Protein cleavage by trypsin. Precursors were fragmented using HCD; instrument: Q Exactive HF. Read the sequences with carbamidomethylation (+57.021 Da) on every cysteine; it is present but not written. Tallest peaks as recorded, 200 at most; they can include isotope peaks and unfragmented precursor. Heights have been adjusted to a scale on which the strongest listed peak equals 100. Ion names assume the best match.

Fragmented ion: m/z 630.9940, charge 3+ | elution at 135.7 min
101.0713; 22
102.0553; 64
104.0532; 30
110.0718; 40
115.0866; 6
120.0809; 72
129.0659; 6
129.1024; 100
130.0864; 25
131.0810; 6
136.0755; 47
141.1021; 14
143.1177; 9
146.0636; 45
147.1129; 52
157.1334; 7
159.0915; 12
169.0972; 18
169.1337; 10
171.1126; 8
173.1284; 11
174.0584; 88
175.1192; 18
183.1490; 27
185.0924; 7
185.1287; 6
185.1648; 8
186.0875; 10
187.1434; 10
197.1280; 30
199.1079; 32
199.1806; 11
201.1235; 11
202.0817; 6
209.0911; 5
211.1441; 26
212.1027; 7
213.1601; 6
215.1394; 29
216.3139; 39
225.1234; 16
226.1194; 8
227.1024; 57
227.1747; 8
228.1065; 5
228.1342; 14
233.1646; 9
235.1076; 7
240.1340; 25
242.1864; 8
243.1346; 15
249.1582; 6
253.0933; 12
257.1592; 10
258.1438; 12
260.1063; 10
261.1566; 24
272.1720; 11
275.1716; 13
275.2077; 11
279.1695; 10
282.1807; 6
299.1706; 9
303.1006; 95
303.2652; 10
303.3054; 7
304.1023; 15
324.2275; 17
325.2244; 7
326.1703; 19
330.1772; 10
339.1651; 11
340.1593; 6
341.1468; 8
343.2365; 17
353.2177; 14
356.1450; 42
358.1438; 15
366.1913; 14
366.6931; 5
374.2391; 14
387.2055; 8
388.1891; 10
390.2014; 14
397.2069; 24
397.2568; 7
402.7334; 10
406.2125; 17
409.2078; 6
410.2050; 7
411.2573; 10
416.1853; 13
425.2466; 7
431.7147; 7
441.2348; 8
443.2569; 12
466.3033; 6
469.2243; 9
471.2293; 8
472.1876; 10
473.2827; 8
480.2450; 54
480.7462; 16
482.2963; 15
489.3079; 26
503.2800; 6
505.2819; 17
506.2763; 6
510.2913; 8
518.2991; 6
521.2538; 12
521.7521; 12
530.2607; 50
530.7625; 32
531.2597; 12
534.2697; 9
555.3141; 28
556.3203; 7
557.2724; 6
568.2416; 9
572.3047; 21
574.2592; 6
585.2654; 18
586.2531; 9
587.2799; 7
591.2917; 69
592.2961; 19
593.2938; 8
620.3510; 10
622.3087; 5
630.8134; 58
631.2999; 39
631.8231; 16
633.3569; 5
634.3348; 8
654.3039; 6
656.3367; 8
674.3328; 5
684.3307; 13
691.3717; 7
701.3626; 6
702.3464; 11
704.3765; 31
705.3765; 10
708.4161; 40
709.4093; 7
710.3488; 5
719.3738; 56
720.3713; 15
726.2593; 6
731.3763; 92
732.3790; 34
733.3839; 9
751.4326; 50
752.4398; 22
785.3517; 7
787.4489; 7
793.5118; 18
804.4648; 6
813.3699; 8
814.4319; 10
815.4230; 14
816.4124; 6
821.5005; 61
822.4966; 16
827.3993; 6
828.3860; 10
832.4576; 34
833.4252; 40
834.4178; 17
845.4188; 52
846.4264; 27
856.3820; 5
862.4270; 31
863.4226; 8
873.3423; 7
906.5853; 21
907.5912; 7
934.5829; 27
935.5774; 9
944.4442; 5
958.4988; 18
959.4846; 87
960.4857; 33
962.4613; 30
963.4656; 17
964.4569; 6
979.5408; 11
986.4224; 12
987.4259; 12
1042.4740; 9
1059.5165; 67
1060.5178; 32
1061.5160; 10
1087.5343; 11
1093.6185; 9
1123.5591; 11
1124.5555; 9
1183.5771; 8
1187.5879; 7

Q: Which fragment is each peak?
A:
immonium Q 101.07
immonium E 102.06
immonium M 104.05
immonium F 120.08
y1-18 129.10
y1-17 130.09
y1 147.11
b2 202.08
y2-18 257.16
y2-17 258.14
y2 275.17
IGQ internal 299.17
b3 330.18
PEE internal 356.15
LEF internal 390.20
y3 406.21
b4-18 425.25
b4 443.26
KLEF internal 518.30
y9-18^2+ 521.25
y9-18^2+ 13C 521.75
y9^2+ 530.26
y9^2+ 13C 530.76
y9^2+ 13C2 531.26
y4 534.27
b5 572.30
y5 591.29
y5 13C 592.30
y5 13C2 593.29
b6-18 701.36
b6-17 702.35
y6 704.38
y6 13C 705.38
b6 719.37
b6 13C 720.37
a7 804.46
b7-17 815.42
b7 832.46
y7 833.43
y8-18 944.44
y8 962.46
y8 13C 963.47
y9 1059.52
y9 13C 1060.52
y9 13C2 1061.52
b10 1187.59

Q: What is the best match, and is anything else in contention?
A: SNKLEFLPEEIGQMQK 0.99
Likely co-fragmented peptide: APLDIPVPDPVK (2+), giving b2 169.10, b3 282.18, y3 343.24, b4 397.21, b5 510.29, y5 555.31, y7 751.43, y9 979.54